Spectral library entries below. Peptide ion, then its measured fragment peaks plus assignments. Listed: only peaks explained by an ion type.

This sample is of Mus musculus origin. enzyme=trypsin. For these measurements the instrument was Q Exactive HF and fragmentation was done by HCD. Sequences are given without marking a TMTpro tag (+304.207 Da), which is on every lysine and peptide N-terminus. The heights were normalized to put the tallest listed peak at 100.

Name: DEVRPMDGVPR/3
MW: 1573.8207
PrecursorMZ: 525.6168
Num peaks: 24
102.056 8 E immonium
112.088 13 R-NH3 immonium
158.093 5 y1-NH3
175.120 36 y1
255.147 45 y2-NH3
272.173 17 y2
305.215 4 whole tag
344.129 3 internal PMD
392.246 3 a1
402.732 4 b4++
420.243 15 b1
428.263 100 y4
455.734 4 y8-NH3++
513.781 22 y9++
521.291 4 a2
543.292 28 y5
549.287 30 b2
574.294 25 b7++
578.303 14 y10++
602.805 3 b8++
603.308 3 b8++ iso1
652.339 3 b9++
674.333 4 y6
771.386 28 y7
Estimated confidence: 0.99